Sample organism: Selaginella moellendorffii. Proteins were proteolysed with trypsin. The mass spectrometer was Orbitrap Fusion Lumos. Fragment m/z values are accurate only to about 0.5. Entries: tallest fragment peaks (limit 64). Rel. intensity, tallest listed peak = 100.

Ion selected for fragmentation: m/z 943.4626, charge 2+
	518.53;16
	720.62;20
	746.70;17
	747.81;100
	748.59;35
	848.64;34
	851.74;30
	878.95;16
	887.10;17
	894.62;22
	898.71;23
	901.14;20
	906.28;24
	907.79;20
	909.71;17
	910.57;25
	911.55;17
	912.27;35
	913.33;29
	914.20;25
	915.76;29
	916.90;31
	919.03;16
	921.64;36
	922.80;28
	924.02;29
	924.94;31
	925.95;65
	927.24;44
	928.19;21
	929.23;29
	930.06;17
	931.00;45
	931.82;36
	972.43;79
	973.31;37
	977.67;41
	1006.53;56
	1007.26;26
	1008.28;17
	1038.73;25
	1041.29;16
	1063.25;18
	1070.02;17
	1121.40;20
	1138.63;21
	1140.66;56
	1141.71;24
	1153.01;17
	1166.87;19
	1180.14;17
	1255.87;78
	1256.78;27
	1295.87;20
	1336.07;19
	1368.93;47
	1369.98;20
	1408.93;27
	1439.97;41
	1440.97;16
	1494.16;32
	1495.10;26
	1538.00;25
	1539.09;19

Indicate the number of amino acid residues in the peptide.
Number of residues: 16.

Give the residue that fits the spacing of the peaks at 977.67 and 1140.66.
The distance between the peaks is 162.99, which fits the residue mass of tyrosine (Y), 163.06.

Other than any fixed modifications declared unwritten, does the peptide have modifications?
No reportable modification.

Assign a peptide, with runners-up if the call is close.
1. LAYVALDYEQELESSR (very strong, 99%)

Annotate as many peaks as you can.
720.62 [y6], 848.64 [y7], 977.67 [y8], 1140.66 [y9], 1255.87 [y10], 1368.93 [y11], 1439.97 [y12], 851.74 [y14 2+], 887.10 [y15 2+], 518.53 [b5], 746.70 [b7], 909.71 [b8], 1038.73 [b9], 1166.87 [b10], 1295.87 [b11], 1408.93 [b12], 1538.00 [b13], 1141.71 [y9 iso1], 1256.78 [y10 iso1], 1369.98 [y11 iso1], 1440.97 [y12 iso1]